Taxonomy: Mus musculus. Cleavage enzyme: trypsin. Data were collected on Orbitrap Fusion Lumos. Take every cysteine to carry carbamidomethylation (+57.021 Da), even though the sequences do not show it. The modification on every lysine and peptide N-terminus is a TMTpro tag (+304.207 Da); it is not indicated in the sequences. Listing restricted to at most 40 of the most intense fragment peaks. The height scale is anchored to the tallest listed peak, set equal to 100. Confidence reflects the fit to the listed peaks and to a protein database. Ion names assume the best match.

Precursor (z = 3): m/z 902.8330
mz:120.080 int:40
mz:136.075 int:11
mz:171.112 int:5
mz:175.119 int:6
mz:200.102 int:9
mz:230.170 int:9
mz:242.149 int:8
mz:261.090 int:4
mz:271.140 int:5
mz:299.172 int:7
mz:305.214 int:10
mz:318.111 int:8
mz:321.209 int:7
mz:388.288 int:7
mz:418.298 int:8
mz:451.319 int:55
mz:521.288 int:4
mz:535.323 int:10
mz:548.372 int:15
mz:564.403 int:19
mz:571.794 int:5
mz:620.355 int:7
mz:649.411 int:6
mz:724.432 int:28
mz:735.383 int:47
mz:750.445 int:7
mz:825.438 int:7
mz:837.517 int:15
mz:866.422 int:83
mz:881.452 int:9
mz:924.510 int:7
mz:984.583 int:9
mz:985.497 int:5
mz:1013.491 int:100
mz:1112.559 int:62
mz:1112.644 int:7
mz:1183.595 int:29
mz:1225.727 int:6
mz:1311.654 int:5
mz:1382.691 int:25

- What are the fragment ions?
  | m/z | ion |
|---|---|
| 451.319 | y1 +K |
| 564.403 | y2 +L |
| 724.432 | y3 +C |
| 837.517 | y4 +L |
| 984.583 | y5 +F |
| 1112.644 | y6 +Q |
| 1225.727 | y7 +L |
| 521.288 | b2 +SE |
| 620.355 | b3 +V |
| 735.383 | b4 +D |
| 866.422 | b5 +M |
| 1013.491 | b6 +F |
| 1112.559 | b7 +V |
| 1183.595 | b8 +A |
| 1311.654 | b9 +Q |
| 1382.691 | b10 +A |
| 985.497 | a6 |
| 171.112 | VA internal |
| 200.102 | AQ internal |
| 242.149 | LQ internal |
| 271.140 | AQA internal |
| 299.172 | VAQ internal |
| 120.080 | imm F |
| 305.214 | cleaved tag |

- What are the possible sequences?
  {"SEVDMFVAQAVLQFLCLK": "99%"}